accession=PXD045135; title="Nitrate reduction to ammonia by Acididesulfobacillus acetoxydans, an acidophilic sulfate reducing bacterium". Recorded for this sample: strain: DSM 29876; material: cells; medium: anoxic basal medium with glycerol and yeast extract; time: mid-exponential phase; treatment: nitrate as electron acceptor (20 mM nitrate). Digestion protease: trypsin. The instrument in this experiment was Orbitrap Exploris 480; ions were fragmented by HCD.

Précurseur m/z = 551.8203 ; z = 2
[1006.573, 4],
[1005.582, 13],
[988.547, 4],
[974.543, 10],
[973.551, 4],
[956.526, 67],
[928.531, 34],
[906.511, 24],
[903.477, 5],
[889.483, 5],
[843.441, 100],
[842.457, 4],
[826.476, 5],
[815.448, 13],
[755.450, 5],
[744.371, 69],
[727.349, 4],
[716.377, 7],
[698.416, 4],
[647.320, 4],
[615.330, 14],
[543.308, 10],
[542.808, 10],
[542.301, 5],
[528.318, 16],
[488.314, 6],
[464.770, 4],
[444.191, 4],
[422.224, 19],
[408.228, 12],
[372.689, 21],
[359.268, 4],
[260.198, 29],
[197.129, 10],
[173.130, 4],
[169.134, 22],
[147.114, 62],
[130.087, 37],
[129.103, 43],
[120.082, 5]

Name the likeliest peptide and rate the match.
PVFRDEVLK
ID confidence: 99%

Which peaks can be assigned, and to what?
120.082 = imm(F); 129.103 = y1-H2O; 130.087 = y1-NH3; 147.114 = y1; 169.134 = a2; 197.129 = b2; 260.198 = y2; 359.268 = y3; 372.689 = b6(2+); 422.224 = b7(2+); 488.314 = y4; 543.308 = parent-NH3(2+); 615.330 = b5; 716.377 = a6; 727.349 = b6-NH3; 744.371 = b6; 815.448 = a7; 843.441 = b7; 889.483 = y7-NH3; 906.511 = y7; 928.531 = a8; 956.526 = b8; 988.547 = y8-NH3; 1005.582 = y8

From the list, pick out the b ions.
b2, b5, b6, b7 and b8.